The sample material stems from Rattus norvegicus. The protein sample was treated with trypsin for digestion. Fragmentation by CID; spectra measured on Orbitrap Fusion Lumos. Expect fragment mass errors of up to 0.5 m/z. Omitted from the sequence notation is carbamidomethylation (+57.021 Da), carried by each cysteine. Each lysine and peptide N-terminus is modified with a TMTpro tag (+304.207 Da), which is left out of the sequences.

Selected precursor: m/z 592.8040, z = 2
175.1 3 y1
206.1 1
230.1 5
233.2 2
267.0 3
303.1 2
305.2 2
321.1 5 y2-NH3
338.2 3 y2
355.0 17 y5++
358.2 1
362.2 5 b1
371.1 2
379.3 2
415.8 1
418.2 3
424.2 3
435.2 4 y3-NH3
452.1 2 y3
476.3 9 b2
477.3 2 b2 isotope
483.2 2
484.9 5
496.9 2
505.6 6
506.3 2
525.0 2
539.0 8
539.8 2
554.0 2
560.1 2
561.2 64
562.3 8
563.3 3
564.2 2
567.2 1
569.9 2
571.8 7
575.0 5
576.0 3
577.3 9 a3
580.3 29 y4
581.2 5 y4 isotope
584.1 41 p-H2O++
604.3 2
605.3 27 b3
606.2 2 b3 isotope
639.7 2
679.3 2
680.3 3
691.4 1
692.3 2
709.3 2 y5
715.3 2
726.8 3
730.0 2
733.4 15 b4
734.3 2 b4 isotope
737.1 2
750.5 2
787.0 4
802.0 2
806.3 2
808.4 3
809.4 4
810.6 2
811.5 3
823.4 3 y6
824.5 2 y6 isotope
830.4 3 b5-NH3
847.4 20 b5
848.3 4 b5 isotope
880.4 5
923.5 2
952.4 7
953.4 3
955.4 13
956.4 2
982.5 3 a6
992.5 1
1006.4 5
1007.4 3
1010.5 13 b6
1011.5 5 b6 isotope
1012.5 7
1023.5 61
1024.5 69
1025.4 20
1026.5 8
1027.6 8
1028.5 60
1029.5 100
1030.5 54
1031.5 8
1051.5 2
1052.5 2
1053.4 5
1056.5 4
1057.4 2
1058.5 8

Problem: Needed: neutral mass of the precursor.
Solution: Take the m/z, subtract 1.00728, multiply what remains by 2, and you get 1183.593 Da.

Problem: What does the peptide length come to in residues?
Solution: A total of 7 residues.

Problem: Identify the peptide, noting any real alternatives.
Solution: {"GNEQNYR": "99%"}